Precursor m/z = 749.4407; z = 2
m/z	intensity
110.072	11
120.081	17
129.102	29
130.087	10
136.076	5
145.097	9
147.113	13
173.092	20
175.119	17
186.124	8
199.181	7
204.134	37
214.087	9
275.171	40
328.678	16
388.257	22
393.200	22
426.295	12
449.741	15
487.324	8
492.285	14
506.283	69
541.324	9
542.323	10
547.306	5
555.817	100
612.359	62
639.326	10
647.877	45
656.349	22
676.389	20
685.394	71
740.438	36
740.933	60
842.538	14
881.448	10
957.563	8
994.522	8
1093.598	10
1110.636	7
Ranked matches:
#1 IRRDDEIIVIAGK - 99%
Modified residues: none
Chemical formula: C65H116N20O20
Calculated mass: 1496.8675 Da
Precursor mass error: -0.4 ppm
Cleavages seen: 10 of 12
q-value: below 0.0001
Measured neutral mass: 1496.867 Da
Residues the ladder does not order: I1-R3
Assignments:
110.072	11	?
120.081	17	?
129.102	29	y1-H2O
130.087	10	y1-NH3
136.076	5	?
145.097	9	?
147.113	13	y1
173.092	20	?
175.119	17	?
186.124	8	y2-H2O
199.181	7	?
204.134	37	y2
214.087	9	?
275.171	40	y3
328.678	16	?
388.257	22	y4
393.200	22	b6 2+
426.295	12	b3
449.741	15	b7 2+
487.324	8	y5
492.285	14	?
506.283	69	b8 2+
541.324	9	b4
542.323	10	?
547.306	5	b9-NH3 2+
555.817	100	b9 2+
612.359	62	b10 2+
639.326	10	b5-NH3
647.877	45	b11 2+
656.349	22	b5
676.389	20	b12 2+
685.394	71	?
740.438	36	precursor-H2O 2+
740.933	60	precursor-NH3 2+
842.538	14	y8
881.448	10	b7-NH3
957.563	8	y9
994.522	8	b8-NH3
1093.598	10	b9-NH3
1110.636	7	b9

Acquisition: The proteins had been digested by trypsin. Mass spectrometer: Q Exactive.